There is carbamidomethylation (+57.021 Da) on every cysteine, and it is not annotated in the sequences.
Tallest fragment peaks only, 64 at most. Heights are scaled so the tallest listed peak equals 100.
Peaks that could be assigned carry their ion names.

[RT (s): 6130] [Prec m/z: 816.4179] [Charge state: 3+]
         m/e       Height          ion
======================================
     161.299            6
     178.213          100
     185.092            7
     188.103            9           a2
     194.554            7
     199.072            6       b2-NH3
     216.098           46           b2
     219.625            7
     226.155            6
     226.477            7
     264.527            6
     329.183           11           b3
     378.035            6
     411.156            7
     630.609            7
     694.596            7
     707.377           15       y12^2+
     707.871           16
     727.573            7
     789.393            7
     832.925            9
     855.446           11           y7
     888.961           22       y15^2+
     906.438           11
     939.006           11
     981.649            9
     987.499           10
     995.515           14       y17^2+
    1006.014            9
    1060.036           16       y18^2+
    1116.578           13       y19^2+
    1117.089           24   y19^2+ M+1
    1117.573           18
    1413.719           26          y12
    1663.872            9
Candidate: TNLENVLSYPKDFACVHQALK
Est. probability: 0.90
Molecular formula: C109H171N29O33S
Mass error: +0.2 ppm
Matched intensity: 43%
Backbone bonds with an ion: 6 of 20
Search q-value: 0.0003
Measured neutral mass: 2446.232 Da
Order not fixed by the main ion series: T1-N2, N5-V6, L7-Y9, P10-A14, C15-K21

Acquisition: The sample was obtained from Macaca mulatta. Experimental condition: material: depleted plasma; health: cortical injury of primary motor cortex; time: 14 days after injury (before second infusion). Digestion was done with trypsin. Precursors were fragmented using HCD; instrument: Orbitrap Fusion Lumos.